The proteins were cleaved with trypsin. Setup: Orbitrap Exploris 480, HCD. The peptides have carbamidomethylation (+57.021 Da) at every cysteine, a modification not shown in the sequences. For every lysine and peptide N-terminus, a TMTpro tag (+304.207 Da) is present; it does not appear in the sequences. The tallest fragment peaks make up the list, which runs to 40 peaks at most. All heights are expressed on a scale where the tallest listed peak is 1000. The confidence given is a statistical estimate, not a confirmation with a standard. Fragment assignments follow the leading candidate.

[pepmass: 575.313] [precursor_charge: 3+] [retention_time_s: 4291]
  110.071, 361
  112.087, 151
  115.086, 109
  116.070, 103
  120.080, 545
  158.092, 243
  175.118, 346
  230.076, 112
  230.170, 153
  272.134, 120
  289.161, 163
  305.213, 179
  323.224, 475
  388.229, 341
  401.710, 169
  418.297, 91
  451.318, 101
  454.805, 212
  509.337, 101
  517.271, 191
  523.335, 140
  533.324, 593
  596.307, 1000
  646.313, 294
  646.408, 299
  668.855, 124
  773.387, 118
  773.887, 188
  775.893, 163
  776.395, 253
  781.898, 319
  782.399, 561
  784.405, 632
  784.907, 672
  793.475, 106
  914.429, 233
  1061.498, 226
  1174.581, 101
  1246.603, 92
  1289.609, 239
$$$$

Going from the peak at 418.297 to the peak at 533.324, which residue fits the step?
The residue matching the gap of 115.027 is aspartate (D), residue mass 115.027.

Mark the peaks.
175.118	y1
289.161	y3
388.229	y4
517.271	y5
646.313	y6
401.710	y7(2+)
596.307	y10(2+)
418.297	b1
533.324	b2
646.408	b3
793.475	b4
668.855	b8(2+)
158.092	y1-17
272.134	y3-17
784.405	y7-18
914.429	y8-17
1061.498	y9-17
1174.581	y10-17
1289.609	y11-17
112.087	immonium R-17
120.080	immonium F
305.213	whole tag

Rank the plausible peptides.
1. IDLFEREEVGGR - 0.99